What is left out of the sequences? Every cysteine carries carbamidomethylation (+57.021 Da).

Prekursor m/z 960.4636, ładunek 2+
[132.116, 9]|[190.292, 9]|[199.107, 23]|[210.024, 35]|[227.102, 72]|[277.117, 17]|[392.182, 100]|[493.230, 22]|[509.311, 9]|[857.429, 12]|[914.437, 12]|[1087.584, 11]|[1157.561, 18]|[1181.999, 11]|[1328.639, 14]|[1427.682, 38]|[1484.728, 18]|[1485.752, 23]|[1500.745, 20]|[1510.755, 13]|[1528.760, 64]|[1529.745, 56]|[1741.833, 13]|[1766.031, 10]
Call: RGGSGTGNIGGTAAGGGVTPEF (strong)
Formula: C79H126N26O30
Precursor error: -0.3 ppm
Cleavages seen: 6 of 21
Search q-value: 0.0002
Source protein: Uncharacterized protein (C3747_112g143, A0A2V2WD99)
Protein positions: 657-678
Protein's organism: Trypanosoma cruzi
Fragment matches:
[132.116, 9] <?>|[190.292, 9] <?>|[199.107, 23] <int TP>|[210.024, 35] <?>|[227.102, 72] <int PE>|[277.117, 17] <y2-H2O>|[392.182, 100] <y3>|[493.230, 22] <y4>|[509.311, 9] <?>|[857.429, 12] <b10>|[914.437, 12] <b11>|[1087.584, 11] <?>|[1157.561, 18] <b14>|[1181.999, 11] <?>|[1328.639, 14] <b17>|[1427.682, 38] <b18>|[1484.728, 18] <?>|[1485.752, 23] <?>|[1500.745, 20] <a19>|[1510.755, 13] <b19-H2O>|[1528.760, 64] <b19>|[1529.745, 56] <?>|[1741.833, 13] <?>|[1766.031, 10] <?>

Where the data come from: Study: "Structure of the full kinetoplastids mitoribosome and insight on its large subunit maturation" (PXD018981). Organisms in this study: Leishmania tarentolae and Trypanosoma cruzi cruzi. Proteins were proteolysed with trypsin. The instrument used was Q Exactive.